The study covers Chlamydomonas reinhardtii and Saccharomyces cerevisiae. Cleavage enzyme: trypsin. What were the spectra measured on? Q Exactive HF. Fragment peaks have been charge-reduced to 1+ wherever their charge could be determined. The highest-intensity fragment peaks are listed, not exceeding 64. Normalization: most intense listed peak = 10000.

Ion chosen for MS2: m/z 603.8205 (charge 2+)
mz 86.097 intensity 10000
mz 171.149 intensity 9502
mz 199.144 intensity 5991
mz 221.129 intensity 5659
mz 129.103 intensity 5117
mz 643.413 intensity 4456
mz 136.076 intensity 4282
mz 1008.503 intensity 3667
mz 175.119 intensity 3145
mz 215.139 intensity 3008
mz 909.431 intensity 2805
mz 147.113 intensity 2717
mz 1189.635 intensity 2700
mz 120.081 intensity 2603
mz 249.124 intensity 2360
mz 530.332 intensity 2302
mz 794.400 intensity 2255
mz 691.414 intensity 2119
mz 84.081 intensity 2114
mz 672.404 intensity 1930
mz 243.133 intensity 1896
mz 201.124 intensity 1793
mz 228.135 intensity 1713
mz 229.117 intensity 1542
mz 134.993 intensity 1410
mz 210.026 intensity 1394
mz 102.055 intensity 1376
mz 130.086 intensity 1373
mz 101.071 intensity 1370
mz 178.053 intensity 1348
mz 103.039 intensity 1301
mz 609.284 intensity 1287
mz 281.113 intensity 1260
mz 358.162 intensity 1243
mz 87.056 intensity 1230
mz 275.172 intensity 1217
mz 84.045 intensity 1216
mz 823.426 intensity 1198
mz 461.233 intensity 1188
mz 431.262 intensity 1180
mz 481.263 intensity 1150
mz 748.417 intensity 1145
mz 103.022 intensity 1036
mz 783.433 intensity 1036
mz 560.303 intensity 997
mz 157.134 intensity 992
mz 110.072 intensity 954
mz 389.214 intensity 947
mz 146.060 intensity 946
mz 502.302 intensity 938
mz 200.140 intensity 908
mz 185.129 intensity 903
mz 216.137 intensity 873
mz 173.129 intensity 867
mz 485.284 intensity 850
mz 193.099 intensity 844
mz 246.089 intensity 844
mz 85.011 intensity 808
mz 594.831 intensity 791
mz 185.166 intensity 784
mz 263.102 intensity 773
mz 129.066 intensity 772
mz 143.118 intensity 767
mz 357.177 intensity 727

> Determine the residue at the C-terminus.
Lysine, i.e. K.

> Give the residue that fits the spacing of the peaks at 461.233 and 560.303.
With a residue mass of 99.068, valine (V) matches the gap of 99.070.

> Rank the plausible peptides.
VVVDSFVDAQK
Certainty: firm

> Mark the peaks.
m/z 171.149: a2
m/z 199.144: b2
m/z 129.103: y1-H2O
m/z 1008.503: y9
m/z 909.431: y8
m/z 147.113: y1
m/z 120.081: imm F
m/z 794.400: y7
m/z 84.081: imm K-NH3
m/z 130.086: y1-NH3
m/z 101.071: imm Q
m/z 275.172: y2
m/z 84.045: imm Q-NH3
m/z 461.233: y4
m/z 560.303: y5

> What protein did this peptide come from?
DNA replication licensing factor MCM2 (MCM2, P29469, Saccharomyces cerevisiae), residues 840 to 850.

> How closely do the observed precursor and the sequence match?
That is an error of -2.3 ppm, since the calculated m/z is 603.8219.

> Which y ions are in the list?
y1, y2, y4, y5, y7, y8 and y9.